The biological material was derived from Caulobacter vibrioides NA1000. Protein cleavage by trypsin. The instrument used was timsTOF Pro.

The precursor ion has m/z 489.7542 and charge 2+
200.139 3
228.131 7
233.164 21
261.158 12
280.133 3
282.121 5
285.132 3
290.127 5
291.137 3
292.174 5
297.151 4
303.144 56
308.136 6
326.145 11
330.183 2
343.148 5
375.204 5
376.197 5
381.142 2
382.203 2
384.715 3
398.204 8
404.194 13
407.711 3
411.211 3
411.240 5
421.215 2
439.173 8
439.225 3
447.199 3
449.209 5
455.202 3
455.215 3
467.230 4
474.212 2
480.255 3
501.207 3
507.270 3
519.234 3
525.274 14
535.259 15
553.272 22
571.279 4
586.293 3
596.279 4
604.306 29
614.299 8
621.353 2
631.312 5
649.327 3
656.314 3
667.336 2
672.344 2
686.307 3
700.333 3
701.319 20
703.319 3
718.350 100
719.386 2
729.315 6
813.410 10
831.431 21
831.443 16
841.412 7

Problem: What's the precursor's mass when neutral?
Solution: The calculation (m/z − 1.00728) × 2 returns 977.494 Da.

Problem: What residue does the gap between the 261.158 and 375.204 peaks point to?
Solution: Measured gap 114.046 versus residue mass 114.043: a match to asparagine (N).

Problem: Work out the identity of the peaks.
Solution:
m/z 303.144: y2+ +HF
m/z 404.194: y3+ +T
m/z 604.306: y5+ +IS
m/z 718.350: y6+ +N
m/z 831.431: y7+ +L
m/z 261.158: b2+ +FL
m/z 375.204: b3+ +N
m/z 813.410: b7+
m/z 285.132: y2-H2O+
m/z 586.293: y5-H2O+
m/z 700.333: y6-H2O+
m/z 701.319: y6-NH3+
m/z 407.711: y7-NH3++
m/z 398.204: b7-H2O++
m/z 233.164: a2+
m/z 200.139: internal LN-CO
m/z 228.131: internal LN
m/z 308.136: internal STH-H2O
m/z 326.145: internal STH
m/z 439.225: internal ISTH

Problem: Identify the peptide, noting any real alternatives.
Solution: FLNISTHF
Est. probability: 99%
Also possible: none close

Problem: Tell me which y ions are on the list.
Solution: y2, y3, y5, y6 and y7.

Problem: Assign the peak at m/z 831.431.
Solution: At m/z 831.431 the ion is y7+, which denotes the last 7 residues (LNISTHF), charge 1+.